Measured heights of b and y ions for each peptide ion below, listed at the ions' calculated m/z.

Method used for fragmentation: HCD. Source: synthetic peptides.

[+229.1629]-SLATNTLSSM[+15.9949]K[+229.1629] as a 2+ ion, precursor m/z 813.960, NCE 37
317.202: 999 <b1>
430.286: 799 <b2>
501.323: 769 <b3>
376.276: 569 <y1>
716.414: 430 <b5>
817.462: 430 <b6>
602.371: 410 <b4>
930.546: 280 <b7>
1017.578: 180 <b8>
697.375: 120 <y4>
610.343: 80 <y3>
1104.610: 80 <b9>
523.311: 70 <y2>
810.459: 60 <y5>
911.507: 50 <y6>
1197.635: 40 <y9>

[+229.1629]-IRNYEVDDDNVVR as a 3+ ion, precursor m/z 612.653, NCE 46
175.119: 999 <y1>
487.299: 649 <y4>
453.256: 430 <b5^2>
675.330: 400 <b9^2>
560.303: 350 <b7^2>
602.326: 330 <y5>
617.817: 290 <b8^2>
343.254: 250 <b1>
250.181: 230 <b2^2>
717.353: 220 <y6>
274.187: 160 <y2>
307.203: 150 <b3^2>
832.380: 150 <y7>
373.256: 100 <y3>
931.448: 90 <y8>
502.790: 80 <b6^2>
905.504: 80 <b5>
732.352: 70 <b10^2>
499.355: 60 <b2>
1349.653: 60 <b9>
388.734: 50 <b4^2>
1060.491: 40 <y9>
1119.600: 40 <b7>
1234.627: 30 <b8>

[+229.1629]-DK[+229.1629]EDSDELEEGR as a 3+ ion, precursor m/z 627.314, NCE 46
574.795: 999 <b6^2>
232.140: 739 <y2>
639.317: 430 <b7^2>
473.766: 410 <b4^2>
732.352: 410 <y6>
175.119: 390 <y1>
361.183: 360 <y3>
934.411: 320 <y8>
345.197: 300 <b1>
603.310: 260 <y5>
416.252: 90 <b3^2>
490.226: 90 <y4>
1049.438: 90 <y9>
847.379: 60 <y7>
517.282: 50 <b5^2>
695.859: 50 <b8^2>
1148.583: 50 <b6>
768.373: 40 <y11^2>
1178.481: 40 <y10>
351.731: 30 <b2^2>
760.380: 30 <b9^2>
853.412: 30 <b11^2>
946.525: 20 <b4>
1277.626: 20 <b7>

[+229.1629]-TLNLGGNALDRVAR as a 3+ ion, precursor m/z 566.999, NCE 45
558.345: 999 <b3>
175.119: 609 <y1>
331.218: 460 <b1>
444.302: 460 <b2>
251.166: 300 <y4^2>
345.224: 280 <y3>
246.156: 150 <y2>
785.472: 140 <b6>
671.429: 130 <b4>
899.515: 130 <b7>
728.450: 110 <b5>
501.326: 100 <y4>
684.889: 50 <y13^2>
729.437: 50 <y6>
970.552: 50 <b8>
628.347: 40 <y12^2>
1028.560: 40 <y10>
514.783: 30 <y10^2>
571.325: 30 <y11^2>
971.538: 30 <y9>
1198.663: 30 <b10>
677.886: 20 <b11^2>
762.938: 20 <b13^2>

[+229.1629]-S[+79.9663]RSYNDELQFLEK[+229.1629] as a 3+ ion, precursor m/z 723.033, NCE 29
505.318: 999 <y2>
618.402: 889 <y3>
765.471: 889 <y4>
701.814: 759 <b9^2>
376.276: 619 <y1>
581.242: 460 <b7^2>
516.721: 400 <b6^2>
637.784: 390 <b8^2>
775.348: 280 <b10^2>
893.529: 280 <y5>
1135.656: 120 <y7>
831.890: 100 <b11^2>
459.208: 90 <b5^2>
1006.613: 90 <y6>
309.705: 50 <y3^2>
397.169: 50 <b1>
896.411: 50 <b12^2>
383.239: 40 <y4^2>
885.965: 30 <y12^2>
1274.562: 30 <b8>
277.138: 20 <b2^2>
320.654: 20 <b3^2>
402.186: 20 <b4^2>
447.268: 20 <y5^2>
1250.683: 10 <y8>

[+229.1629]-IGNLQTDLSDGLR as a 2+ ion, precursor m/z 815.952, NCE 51
175.119: 999 <y1>
345.224: 969 <y3>
514.319: 639 <b3>
343.254: 260 <b1>
400.276: 260 <b2>
627.403: 130 <b4>
660.367: 120 <y6>
288.203: 50 <y2>
755.461: 50 <b5>
971.536: 50 <b7>
460.251: 30 <y4>
547.283: 30 <y5>
775.394: 10 <y7>

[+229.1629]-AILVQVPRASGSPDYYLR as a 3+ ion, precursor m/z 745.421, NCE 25
810.967: 999 <b14^2>
614.330: 559 <y4>
175.119: 140 <y1>
1030.573: 120 <b17^2>
974.031: 110 <b16^2>
892.499: 100 <b15^2>
967.528: 90 <y17^2>
301.207: 80 <b1>
553.866: 70 <b8^2>
754.502: 60 <b5>
910.986: 60 <y16^2>
414.291: 50 <b2>
527.375: 50 <b3>
853.571: 50 <b6>
691.347: 30 <y12^2>
704.927: 30 <b12^2>
1128.532: 30 <y10>
804.910: 20 <y14^2>
826.409: 20 <y6>
854.444: 20 <y15^2>
288.203: 10 <y2>
589.385: 10 <b9^2>
970.463: 10 <y8>
1057.495: 10 <y9>

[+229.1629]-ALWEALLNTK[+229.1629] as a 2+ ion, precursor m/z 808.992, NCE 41
301.207: 999 <b1>
414.291: 789 <b2>
729.413: 559 <b4>
800.450: 539 <b5>
591.366: 350 <y3>
376.276: 320 <y1>
600.371: 290 <b3>
477.323: 280 <y2>
913.534: 280 <b6>
704.450: 260 <y4>
888.572: 150 <y6>
817.534: 130 <y5>
1017.614: 90 <y7>
1026.619: 90 <b7>
1203.693: 60 <y8>
1140.661: 40 <b8>
1316.778: 20 <y9>

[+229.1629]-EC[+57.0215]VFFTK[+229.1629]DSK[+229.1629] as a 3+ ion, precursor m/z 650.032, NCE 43
463.308: 999 <y2>
519.243: 719 <b2>
359.213: 609 <b1>
618.312: 440 <b3>
765.380: 370 <b4>
578.335: 300 <y3>
376.276: 230 <y1>
912.449: 160 <b5>
743.394: 150 <b8^2>
592.358: 100 <y6^2>
665.892: 90 <y7^2>
1013.496: 80 <b6>
518.824: 70 <y5^2>
795.442: 60 <y9^2>
468.300: 50 <y4^2>
1036.640: 50 <y5>
1183.709: 50 <y6>
786.910: 40 <b9^2>
935.593: 40 <y4>
685.881: 30 <b7^2>
715.426: 30 <y8^2>

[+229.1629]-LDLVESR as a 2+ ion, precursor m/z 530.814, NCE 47
458.281: 999 <b2>
262.151: 769 <y2>
571.365: 480 <b3>
175.119: 410 <y1>
603.346: 320 <y5>
670.434: 170 <b4>
343.254: 110 <b1>
718.373: 70 <y6>
490.262: 60 <y4>
799.476: 60 <b5>
391.194: 50 <y3>

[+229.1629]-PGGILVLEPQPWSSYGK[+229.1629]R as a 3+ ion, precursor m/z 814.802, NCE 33
717.888: 999 <y10^2>
1008.629: 547 <b8>
605.333: 452 <y8^2>
766.502: 380 <b6>
667.434: 309 <b5>
879.586: 214 <b7>
1209.658: 214 <y8>
554.350: 166 <b4>
838.952: 119 <y12^2>
945.028: 119 <y14^2>
175.119: 95 <y1>
1233.740: 95 <b10>
1434.769: 95 <y10>
384.244: 71 <b2>
888.486: 71 <y13^2>
926.526: 71 <y6>
441.266: 48 <b3>
752.462: 48 <y4>
1030.081: 48 <y16^2>
1112.605: 48 <y7>
1134.643: 48 <b17^2>
463.766: 24 <y6^2>

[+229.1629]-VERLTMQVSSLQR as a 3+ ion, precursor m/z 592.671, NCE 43
175.119: 999 <y1>
544.310: 639 <b7^2>
590.326: 569 <y5>
689.394: 360 <y6>
458.281: 300 <b2>
593.844: 280 <b8^2>
637.360: 280 <b9^2>
307.695: 250 <b3^2>
817.453: 250 <y7>
329.239: 240 <b1>
503.294: 180 <y4>
680.876: 180 <b10^2>
480.281: 170 <b6^2>
948.493: 160 <y8>
416.262: 150 <y3>
801.448: 150 <b12^2>
1049.541: 130 <y9>
303.178: 120 <y2>
659.867: 90 <y11^2>
414.761: 80 <b5^2>
959.555: 70 <b6>
1162.625: 70 <y10>
614.382: 40 <b3>
724.388: 40 <y12^2>
1087.613: 40 <b7>
364.237: 20 <b4^2>

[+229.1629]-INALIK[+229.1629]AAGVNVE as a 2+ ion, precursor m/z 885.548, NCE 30
762.487: 999 <b11^2>
812.022: 889 <b12^2>
705.466: 669 <b10^2>
627.421: 490 <b8^2>
655.932: 360 <b9^2>
343.254: 320 <b1>
591.902: 270 <b7^2>
556.384: 240 <b6^2>
641.418: 190 <b4>
754.502: 150 <b5>
528.334: 130 <b3>
457.297: 120 <b2>
1016.594: 100 <y8>
1129.678: 50 <y9>
361.172: 40 <y3>
1427.842: 40 <y12>
247.129: 30 <y2>
1111.760: 30 <b6>
1182.797: 30 <b7>
1253.835: 30 <b8>
588.299: 20 <y6>
659.336: 20 <y7>
1242.762: 20 <y10>
1313.799: 20 <y11>
517.262: 10 <y5>
1310.856: 10 <b9>